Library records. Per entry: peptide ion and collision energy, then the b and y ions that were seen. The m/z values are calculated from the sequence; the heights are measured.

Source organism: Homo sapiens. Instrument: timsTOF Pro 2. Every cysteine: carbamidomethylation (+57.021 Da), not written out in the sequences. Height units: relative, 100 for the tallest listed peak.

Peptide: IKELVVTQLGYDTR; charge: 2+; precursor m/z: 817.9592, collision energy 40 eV
242.186	68	b2
276.167	100	y2
371.229	30	b3
484.313	56	b4
554.257	10	y4
583.381	36	b5
611.278	46	y5
682.450	10	b6
724.362	48	y6
783.497	55	b7
852.421	12	y7
911.556	29	b8
953.469	70	y8
1024.640	20	b9
1052.537	36	y9
1151.605	41	y10
1244.725	10	b11
1264.690	22	y11
1359.752	41	b12
1393.732	12	y12

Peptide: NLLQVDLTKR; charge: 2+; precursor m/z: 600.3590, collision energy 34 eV
228.134	43	b2
303.214	52	y2
341.218	56	b3
404.262	35	y3
469.277	29	b4
517.346	66	y4
568.345	20	b5
632.373	67	y5
683.372	38	b6
731.441	63	y6
859.500	100	y7
972.584	54	y8

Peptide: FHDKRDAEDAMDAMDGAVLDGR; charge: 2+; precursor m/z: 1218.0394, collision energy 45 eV
232.140	22	y2
687.378	46	y7
1004.483	22	y10
1114.491	59	b9
1321.588	100	y13

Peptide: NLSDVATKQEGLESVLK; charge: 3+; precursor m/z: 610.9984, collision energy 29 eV
228.134	100	b2
430.193	31	b4
446.297	78	y4
529.262	25	b5
543.775	43	b10++
565.824	26	y10++
575.340	49	y5
616.348	48	y11++
651.867	43	y12++
688.424	24	y6
701.401	55	y13++
745.445	16	y7
758.914	65	y14++
802.430	61	y15++
829.441	76	b8
858.973	50	y16++
874.488	42	y8
1002.547	26	y9
1130.642	49	y10
1231.689	11	y11

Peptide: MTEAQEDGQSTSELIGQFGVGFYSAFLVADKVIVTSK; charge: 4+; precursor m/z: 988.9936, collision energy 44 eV
233.095	35	b2
335.193	43	y3
362.138	48	b3
433.175	19	b4
434.261	46	y4
547.345	29	y5
561.234	53	b5
646.413	19	y6
690.276	47	b6
695.919	7	y13++
739.435	57	y14++
774.508	8	y7
805.303	40	b7
820.967	40	y15++
862.325	7	b8
889.535	24	y8
894.501	36	y16++
923.011	49	y17++
960.572	38	y9
972.546	49	y18++
990.383	49	b9
1001.056	40	y19++
1059.641	41	y10
1074.591	41	y20++
1077.415	15	b10
1138.620	33	y21++
1167.131	100	y22++
1172.725	15	y11
1178.463	7	b11
1223.673	57	y23++
1280.215	15	y24++
1319.793	28	y12
1344.736	7	y25++
1390.830	7	y13
1394.538	24	b13
1438.776	16	y27++
1477.862	10	y14
1482.292	16	y28++
1507.622	21	b14

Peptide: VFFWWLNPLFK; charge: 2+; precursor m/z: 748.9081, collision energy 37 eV
247.144	41	b2
294.181	23	y2
394.213	95	b3
504.318	71	y4
580.292	32	b4
618.361	60	y5
731.445	100	y6
766.371	25	b5
917.524	58	y7
993.498	10	b7
1103.604	40	y8
1250.672	63	y9
1397.740	10	y10

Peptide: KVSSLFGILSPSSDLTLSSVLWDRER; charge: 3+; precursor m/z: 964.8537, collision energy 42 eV
315.203	33	b3
515.319	100	b5
608.850	92	b12++
662.387	13	b6
737.904	33	y12++
795.418	59	y13++
832.493	43	b8
930.976	12	y16++
945.577	11	b9
974.492	85	y17++
1031.034	30	y18++
1032.609	36	b10
1066.596	29	b21++
1116.087	48	y20++
1189.621	12	y21++
1246.163	57	y22++
1289.679	42	y23++
1333.195	11	y24++
1382.729	35	y25++

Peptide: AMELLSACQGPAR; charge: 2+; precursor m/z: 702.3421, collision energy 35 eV
203.085	54	b2
246.156	39	y2
332.127	97	b3
343.209	69	y3
400.230	60	y4
445.212	22	b4
528.289	32	y5
558.296	54	b5
645.328	28	b6
688.320	42	y6
716.365	20	b7
759.357	52	y7
846.389	100	y8
959.473	80	y9
1061.475	28	b10
1072.557	39	y10
1201.599	54	y11

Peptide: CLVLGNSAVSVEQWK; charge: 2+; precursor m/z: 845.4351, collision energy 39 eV
274.122	82	b2
333.192	100	y2
373.190	76	b3
543.296	43	b5
590.293	32	y4
689.362	55	y5
776.394	12	y6
815.408	27	b8
914.476	57	b9
1033.531	30	y9
1147.574	48	y10
1204.596	30	y11
1317.680	27	y12
1416.748	12	y13

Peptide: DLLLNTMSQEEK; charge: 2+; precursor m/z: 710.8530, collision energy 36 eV
229.118	29	b2
342.202	100	b3
405.198	25	y3
455.286	18	b4
533.257	10	y4
569.329	14	b5
620.289	40	y5
670.377	22	b6
751.329	21	y6
852.377	33	y7
966.420	83	y8
1079.504	46	y9
1145.551	5	b10
1192.588	11	y10

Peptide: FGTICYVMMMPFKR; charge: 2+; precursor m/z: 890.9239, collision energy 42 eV
205.097	92	b2
303.214	80	y2
306.145	93	b3
419.229	39	b4
450.282	53	y3
547.335	86	y4
579.260	14	b5
678.376	93	y5
742.323	73	b6
809.416	100	y6
841.391	31	b7
940.457	82	y7
972.432	47	b8
1039.525	77	y8
1103.472	12	b9
1202.588	49	y9
1362.619	83	y10

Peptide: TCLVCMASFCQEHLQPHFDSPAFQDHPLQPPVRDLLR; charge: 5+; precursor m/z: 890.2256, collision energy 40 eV
262.086	66	b2
288.203	57	y2
375.170	100	b3
401.287	18	y3
474.238	44	b4
603.870	16	y10++
652.396	97	y11++
720.925	15	y12++
836.346	34	b7
1000.047	57	y17++
1206.732	16	y10
1291.667	32	y22++